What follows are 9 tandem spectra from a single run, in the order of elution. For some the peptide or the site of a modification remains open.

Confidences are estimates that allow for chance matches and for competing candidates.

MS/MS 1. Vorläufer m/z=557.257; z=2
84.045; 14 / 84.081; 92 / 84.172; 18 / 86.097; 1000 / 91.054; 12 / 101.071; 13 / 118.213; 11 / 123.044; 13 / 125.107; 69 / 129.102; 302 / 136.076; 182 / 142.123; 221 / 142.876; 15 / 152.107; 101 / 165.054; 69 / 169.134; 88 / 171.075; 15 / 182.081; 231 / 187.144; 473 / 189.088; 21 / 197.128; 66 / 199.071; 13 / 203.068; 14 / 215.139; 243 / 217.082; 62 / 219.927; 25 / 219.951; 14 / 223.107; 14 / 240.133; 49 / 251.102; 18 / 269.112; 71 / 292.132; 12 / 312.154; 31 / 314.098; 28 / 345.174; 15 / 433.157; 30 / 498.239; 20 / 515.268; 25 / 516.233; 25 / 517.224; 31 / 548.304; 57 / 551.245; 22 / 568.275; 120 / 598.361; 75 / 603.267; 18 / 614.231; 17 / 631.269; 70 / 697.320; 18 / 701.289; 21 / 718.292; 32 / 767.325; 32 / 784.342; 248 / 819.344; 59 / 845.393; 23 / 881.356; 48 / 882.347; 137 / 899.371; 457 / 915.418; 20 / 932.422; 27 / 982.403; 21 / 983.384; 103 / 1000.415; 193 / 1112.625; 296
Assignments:
182.08  y1 +Y
269.11  y2 +S
568.28  y5 +KGN
697.32  y6 +E
784.34  y7 +S
899.37  y8 +D
1000.42  y9 +T
215.14  b2 +LT
845.39  b8
932.42  b9 +S
251.10  y2-H2O
551.25  y5-NH3
767.33  y7-NH3
881.36  y8-H2O
882.35  y8-NH3
982.40  y9-H2O
983.38  y9-NH3
197.13  b2-H2O
312.15  b3-H2O
915.42  b9-NH3
187.14  a2
189.09  int. TD-CO
199.07  int. TD-H2O
217.08  int. TD
345.17  int. SEK
433.16  int. TDSE
84.05  Imm-E-H2O
84.08  Imm-K-NH3
86.10  Imm-L/I
136.08  Imm-Y
Proposed sequence: LTDSEKGNSY
Probability correct: 0.99
Modifications: none

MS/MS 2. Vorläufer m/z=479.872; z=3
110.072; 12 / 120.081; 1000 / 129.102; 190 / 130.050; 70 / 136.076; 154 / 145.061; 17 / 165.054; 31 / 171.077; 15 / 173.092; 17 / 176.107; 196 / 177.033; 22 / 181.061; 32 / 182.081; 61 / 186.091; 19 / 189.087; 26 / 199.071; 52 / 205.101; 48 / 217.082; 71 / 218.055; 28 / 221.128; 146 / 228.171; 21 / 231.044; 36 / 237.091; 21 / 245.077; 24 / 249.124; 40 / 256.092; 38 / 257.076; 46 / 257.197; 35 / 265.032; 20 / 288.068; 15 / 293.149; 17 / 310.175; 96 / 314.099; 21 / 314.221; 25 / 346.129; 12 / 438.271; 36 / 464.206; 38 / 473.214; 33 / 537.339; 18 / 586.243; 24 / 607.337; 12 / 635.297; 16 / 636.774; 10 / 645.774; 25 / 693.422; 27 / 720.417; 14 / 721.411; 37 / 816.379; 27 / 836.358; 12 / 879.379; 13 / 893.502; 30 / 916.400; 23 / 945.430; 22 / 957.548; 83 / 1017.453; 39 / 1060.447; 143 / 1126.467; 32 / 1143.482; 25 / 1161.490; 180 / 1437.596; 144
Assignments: nothing assigned
Proposed sequence: no peptide assigned

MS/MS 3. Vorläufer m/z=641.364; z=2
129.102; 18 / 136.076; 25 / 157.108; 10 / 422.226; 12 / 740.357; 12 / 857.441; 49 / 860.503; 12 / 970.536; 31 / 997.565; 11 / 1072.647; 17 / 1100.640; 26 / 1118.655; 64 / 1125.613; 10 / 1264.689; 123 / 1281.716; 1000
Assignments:
860.50  y7
997.57  y8 +H
1125.61  y9 +Q
422.23  b3 +RQH
1100.64  b9
857.44  b7-NH3
970.54  b8-NH3
1072.65  a9
1281.72  precursor
136.08  Imm-Y
Proposed sequence: RQHPRAQLLY
Probability correct: 0.90
Modifications: none

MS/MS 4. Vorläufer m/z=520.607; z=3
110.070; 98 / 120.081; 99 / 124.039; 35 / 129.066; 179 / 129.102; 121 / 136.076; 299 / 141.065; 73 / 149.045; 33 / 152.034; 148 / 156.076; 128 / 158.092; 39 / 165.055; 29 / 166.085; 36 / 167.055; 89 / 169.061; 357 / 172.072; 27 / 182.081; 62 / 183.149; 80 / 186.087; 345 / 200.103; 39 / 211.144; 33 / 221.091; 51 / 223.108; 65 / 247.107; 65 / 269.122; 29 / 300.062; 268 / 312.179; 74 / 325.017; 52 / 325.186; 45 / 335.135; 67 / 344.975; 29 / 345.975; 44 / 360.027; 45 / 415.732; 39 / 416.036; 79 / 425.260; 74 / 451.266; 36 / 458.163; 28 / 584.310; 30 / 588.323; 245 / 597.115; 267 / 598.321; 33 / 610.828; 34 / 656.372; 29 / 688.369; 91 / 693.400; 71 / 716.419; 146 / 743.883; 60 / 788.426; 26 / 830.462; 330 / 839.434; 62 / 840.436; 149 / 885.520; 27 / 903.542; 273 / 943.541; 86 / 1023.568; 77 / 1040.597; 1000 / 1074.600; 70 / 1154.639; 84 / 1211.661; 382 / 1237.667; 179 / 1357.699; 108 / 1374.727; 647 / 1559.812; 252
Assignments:
156.08  y1 +H
312.18  y2 +R
425.26  y3 +I
588.32  y4 +Y
716.42  y5 +K
830.46  y6 +N
415.73  y6^2
943.54  y7 +L
1040.60  y8 +P
1154.64  y9 +N
1211.66  y10 +G
1374.73  y11 +Y
186.09  b2 +GQ
1023.57  y8-NH3
1357.70  y11-NH3
169.06  b2-NH3
158.09  a2
1559.81  precursor
172.07  int. GN
183.15  int. PL-CO
211.14  int. PL
221.09  int. YG
269.12  int. GNP
325.19  int. NPL
335.14  int. YGN
110.07  Imm-H
136.08  Imm-Y
Proposed sequence: GQYGNPLNKYIRH
Probability correct: 0.99
Modifications: none

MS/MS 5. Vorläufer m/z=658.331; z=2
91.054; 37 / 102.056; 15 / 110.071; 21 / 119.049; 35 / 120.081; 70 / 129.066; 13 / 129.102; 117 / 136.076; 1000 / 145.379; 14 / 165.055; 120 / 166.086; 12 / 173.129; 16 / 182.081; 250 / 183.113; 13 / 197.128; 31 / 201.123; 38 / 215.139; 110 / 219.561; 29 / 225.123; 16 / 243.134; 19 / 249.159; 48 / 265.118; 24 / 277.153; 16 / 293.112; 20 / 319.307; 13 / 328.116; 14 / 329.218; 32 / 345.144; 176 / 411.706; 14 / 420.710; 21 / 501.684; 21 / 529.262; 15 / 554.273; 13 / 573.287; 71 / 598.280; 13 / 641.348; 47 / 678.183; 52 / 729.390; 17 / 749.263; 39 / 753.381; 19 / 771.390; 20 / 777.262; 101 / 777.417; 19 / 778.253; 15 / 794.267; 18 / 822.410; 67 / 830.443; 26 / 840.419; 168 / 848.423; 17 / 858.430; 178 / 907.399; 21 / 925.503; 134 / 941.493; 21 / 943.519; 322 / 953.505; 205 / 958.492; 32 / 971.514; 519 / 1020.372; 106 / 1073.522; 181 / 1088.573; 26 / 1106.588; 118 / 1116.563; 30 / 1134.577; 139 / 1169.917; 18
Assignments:
182.08  y1 +Y
345.14  y2 +Y
958.49  y8
1073.52  y9 +D
243.13  b2 +EI
858.43  b8
971.51  b9 +L
1134.58  b10 +Y
225.12  b2-H2O
753.38  b7-H2O
840.42  b8-H2O
420.71  b8-H2O^2
953.51  b9-H2O
1116.56  b10-H2O
102.06  a1
215.14  a2
943.52  a9
1106.59  a10
173.13  int. SI-CO
183.11  int. SI-H2O
201.12  int. SI
249.16  int. LY-CO
277.15  int. LY
136.08  Imm-Y
Proposed sequence: EIDGRSISLYY
Probability correct: 0.98
Modifications: none

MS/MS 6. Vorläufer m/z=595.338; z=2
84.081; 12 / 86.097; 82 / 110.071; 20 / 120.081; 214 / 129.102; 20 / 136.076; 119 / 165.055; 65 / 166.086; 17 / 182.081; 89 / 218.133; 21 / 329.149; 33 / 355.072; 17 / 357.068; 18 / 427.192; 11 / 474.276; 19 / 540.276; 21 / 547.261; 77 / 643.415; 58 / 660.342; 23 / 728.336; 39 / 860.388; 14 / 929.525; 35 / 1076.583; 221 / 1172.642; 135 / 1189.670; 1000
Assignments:
643.42  y5
547.26  b4
660.34  b5 +L
929.53  b7 +IR
1189.67  precursor
86.10  Imm-L/I
120.08  Imm-F
Proposed sequence: RFQDLIREL
Probability correct: 0.90
Modifications: none

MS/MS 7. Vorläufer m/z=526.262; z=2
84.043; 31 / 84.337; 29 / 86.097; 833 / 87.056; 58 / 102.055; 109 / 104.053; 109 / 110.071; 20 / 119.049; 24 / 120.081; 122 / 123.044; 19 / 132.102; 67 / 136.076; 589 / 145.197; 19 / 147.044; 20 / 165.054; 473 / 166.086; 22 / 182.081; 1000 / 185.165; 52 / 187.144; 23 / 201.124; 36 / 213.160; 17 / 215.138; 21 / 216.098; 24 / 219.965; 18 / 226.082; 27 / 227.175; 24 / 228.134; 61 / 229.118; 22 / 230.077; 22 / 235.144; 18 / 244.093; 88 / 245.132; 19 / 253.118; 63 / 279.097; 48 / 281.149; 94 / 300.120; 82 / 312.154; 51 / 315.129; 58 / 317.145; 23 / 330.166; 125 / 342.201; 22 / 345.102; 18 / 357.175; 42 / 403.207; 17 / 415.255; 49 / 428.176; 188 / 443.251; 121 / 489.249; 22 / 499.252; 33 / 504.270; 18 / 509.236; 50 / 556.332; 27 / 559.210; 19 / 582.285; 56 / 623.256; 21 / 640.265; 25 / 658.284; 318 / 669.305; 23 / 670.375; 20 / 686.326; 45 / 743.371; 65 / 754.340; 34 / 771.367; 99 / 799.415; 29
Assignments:
182.08  y1 +Y
281.15  y2 +V
300.12  b3 +PSD
428.18  b4 +Q
658.28  b6 +VM
771.37  b7 +L
509.24  b5-H2O
754.34  b7-NH3
743.37  a7
185.17  int. LV-CO
213.16  int. LV
216.10  int. DQ-CO
228.13  int. QV
244.09  int. DQ
245.13  int. ML
84.04  Imm-Q-NH3
86.10  Imm-L/I
104.05  Imm-M
136.08  Imm-Y
Proposed sequence: PSDQVMLVY
Probability correct: 0.85
Modifications: none

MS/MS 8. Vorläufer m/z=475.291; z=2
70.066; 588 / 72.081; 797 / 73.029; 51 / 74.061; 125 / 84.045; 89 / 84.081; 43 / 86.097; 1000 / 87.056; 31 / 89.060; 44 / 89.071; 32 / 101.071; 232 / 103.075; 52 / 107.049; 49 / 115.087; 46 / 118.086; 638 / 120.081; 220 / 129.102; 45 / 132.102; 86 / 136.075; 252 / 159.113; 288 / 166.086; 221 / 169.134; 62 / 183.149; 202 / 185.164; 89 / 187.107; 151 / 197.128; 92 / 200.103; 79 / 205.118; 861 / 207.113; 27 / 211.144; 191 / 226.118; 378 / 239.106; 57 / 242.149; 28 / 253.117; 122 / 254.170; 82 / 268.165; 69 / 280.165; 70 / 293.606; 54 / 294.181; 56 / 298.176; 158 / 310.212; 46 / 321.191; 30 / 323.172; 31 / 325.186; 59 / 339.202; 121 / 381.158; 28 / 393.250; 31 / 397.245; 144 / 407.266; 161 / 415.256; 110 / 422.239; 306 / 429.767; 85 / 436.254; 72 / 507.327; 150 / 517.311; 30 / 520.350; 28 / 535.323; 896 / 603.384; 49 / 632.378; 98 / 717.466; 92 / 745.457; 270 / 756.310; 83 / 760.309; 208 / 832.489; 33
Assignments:
118.09  y1 +V
205.12  y2 +S
415.26  y4 +PL
211.14  b2 +LP
339.20  b3 +Q
436.25  b4 +P
535.32  b5 +V
632.38  b6 +P
745.46  b7 +L
832.49  b8 +S
187.11  y2-H2O
397.25  y4-H2O
321.19  b3-H2O
517.31  b5-H2O
183.15  a2
507.33  a5
717.47  a7
169.13  int. PV-CO
197.13  int. PV
226.12  int. PQ
280.17  int. PLS-H2O
294.18  int. PVP
298.18  int. PLS
310.21  int. VPL
323.17  int. PQP
325.19  int. QPV
407.27  int. PVPL
422.24  int. PQPV
70.07  Imm-P
72.08  Imm-V
84.05  Imm-Q-NH3
86.10  Imm-L/I
101.07  Imm-Q
Proposed sequence: LPQPVPLSV
Probability correct: 0.95
Modifications: none

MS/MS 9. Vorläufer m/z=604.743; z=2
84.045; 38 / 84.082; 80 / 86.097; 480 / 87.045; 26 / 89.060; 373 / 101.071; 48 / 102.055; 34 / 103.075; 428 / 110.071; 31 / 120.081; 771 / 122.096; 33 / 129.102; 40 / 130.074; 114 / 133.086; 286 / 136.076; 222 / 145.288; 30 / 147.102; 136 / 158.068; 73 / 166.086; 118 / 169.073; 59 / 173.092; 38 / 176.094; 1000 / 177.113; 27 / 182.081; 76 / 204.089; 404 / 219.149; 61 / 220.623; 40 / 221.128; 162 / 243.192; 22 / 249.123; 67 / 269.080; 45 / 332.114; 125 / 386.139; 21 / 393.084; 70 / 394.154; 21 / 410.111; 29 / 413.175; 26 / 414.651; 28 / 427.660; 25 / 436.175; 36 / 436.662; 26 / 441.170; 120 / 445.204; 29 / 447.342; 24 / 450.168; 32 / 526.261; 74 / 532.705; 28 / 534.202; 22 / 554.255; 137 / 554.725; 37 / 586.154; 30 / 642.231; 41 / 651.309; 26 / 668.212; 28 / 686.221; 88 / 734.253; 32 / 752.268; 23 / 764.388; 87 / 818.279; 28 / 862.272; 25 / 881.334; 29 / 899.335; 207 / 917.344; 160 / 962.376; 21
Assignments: nothing assigned
Proposed sequence: unknown

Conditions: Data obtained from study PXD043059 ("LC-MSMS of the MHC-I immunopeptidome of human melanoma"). The biological source of the sample is Homo sapiens. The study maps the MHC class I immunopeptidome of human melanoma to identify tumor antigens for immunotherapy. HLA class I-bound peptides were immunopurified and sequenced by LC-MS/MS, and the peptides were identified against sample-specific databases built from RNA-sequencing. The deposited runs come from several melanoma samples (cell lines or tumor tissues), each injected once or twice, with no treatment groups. Sample details: extract: MHC class I immunoprecipitated peptides. Protease treatment was omitted before the peptides were measured. Acquisition instrument: orbitrap.